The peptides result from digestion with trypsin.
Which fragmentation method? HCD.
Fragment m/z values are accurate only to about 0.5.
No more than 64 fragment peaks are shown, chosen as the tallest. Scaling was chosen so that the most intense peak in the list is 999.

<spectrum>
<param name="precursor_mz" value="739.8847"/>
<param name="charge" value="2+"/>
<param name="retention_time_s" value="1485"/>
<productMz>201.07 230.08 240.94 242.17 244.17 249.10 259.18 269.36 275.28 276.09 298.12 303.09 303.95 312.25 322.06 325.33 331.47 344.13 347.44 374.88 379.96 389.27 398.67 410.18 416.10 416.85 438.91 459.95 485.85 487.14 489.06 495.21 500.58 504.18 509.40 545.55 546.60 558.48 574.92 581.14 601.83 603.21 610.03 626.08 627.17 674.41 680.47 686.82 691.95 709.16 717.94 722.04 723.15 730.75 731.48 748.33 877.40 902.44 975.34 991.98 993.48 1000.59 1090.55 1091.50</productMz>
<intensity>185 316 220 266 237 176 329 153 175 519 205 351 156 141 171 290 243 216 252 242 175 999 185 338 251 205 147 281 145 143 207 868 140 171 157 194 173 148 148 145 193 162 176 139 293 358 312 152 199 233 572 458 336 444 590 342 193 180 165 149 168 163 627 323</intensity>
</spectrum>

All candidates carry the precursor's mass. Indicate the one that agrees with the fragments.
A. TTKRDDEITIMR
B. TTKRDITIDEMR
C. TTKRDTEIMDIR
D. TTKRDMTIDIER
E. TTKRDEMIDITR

Candidate E, TTKRDEMIDITR.

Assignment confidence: 0.99
Fragment annotation: 276.09 y2; 303.09 a3; 374.88 y6(2+); 389.27 y3; 487.14 b4 or y4-17; 504.18 y4; 574.92 y9(2+); 730.75 precursor-18(2+); 748.33 y6; 877.40 y7; 975.34 b8 or y8-17; 1090.55 b9; 1091.50 b9 isotope